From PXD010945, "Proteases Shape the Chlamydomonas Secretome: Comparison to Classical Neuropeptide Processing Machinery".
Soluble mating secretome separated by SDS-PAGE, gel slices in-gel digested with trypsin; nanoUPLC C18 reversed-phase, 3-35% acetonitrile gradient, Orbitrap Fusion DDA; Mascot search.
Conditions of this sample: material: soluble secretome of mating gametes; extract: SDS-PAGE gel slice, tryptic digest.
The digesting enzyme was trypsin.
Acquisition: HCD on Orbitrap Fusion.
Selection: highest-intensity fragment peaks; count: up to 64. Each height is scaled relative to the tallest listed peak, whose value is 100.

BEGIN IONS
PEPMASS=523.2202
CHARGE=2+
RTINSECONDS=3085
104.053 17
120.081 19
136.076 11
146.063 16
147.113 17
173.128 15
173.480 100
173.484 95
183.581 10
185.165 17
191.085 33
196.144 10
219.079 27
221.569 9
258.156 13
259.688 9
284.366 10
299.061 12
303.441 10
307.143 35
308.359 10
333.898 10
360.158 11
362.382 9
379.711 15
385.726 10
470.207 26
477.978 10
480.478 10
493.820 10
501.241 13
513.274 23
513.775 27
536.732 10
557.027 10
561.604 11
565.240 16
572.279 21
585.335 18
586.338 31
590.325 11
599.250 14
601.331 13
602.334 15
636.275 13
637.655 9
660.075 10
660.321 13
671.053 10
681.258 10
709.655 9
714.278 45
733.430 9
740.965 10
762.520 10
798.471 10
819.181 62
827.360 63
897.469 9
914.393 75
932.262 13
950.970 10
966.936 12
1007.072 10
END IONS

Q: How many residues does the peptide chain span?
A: A total of 8 residues.

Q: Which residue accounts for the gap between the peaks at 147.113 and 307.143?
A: A residue mass of 160.031, that of cysteine (C) with carbamidomethylation, matches the observed gap of 160.030.

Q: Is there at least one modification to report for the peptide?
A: Yes. What should be reported: carbamidomethylation on C7.

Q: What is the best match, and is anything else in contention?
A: MSLDEYC(cam)K, 99%

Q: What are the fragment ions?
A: 104.053 (imm. M); 136.076 (imm. Y); 147.113 (y1); 191.085 (a2); 219.079 (b2); 307.143 (y2); 470.207 (y3); 599.250 (y4); 714.278 (y5); 827.360 (y6); 914.393 (y7)

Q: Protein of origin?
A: Carbamoyl phosphate synthase arginine-specific small chain (CHLRE_06g308500v5, A8IMN5), residues 174 to 181.

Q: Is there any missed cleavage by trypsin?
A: None.

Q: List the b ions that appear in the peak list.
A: b2.

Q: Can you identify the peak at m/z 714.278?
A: That peak, m/z 714.278, is y5: the last 5 residues (DEYCK), charge 1+.